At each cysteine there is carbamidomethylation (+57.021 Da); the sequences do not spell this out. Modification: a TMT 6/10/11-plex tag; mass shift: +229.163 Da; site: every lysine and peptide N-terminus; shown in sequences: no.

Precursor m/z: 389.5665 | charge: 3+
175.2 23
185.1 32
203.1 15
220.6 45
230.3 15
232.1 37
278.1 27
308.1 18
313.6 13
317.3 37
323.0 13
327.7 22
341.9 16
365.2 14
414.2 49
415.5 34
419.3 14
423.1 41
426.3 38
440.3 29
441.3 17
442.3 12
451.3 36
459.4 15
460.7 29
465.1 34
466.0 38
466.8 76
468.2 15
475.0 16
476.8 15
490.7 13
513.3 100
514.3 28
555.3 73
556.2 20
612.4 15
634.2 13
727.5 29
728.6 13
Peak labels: b(3)+ at 513.3, y(5)+ at 555.3, b(2)+ at 414.2, y(4)++ at 220.6, y(2)+ at 232.1, y(4)+ at 440.3, b(5)+ at 727.5, b(3)+ isotope at 514.3, y(5)++ at 278.1, y(1)+ at 175.2, y(6)++ at 327.7, y(5)+ isotope at 556.2, b(7)-H2O++ at 459.4, b(7)++ at 468.2, b(4)+ at 612.4, b(5)+ isotope at 728.6
Candidate sequences:
1. IAVVDAHGR (confidence 99%)
Backbone bonds with an ion: 6 of 8; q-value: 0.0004; Neutral mass: 1165.678 Da; Order taken from the database: I1-A2, A6-H7

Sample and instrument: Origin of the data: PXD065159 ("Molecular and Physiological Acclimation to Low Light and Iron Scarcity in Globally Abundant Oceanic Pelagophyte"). Derived from Pelagomonas calceolata. Experimental condition: strain: CCMP1756; material: cells; medium: Aquil synthetic seawater; mixed conditions: iron replete, deplete and resupply at high and low light, day and night, plus pooled reference; fraction: 9. Digestion of the proteins employed trypsin. The measurements used LTQ Orbitrap Velos as the mass spectrometer and CID for fragmentation. Fragments were measured at unit resolution, so match them within 0.5 m/z.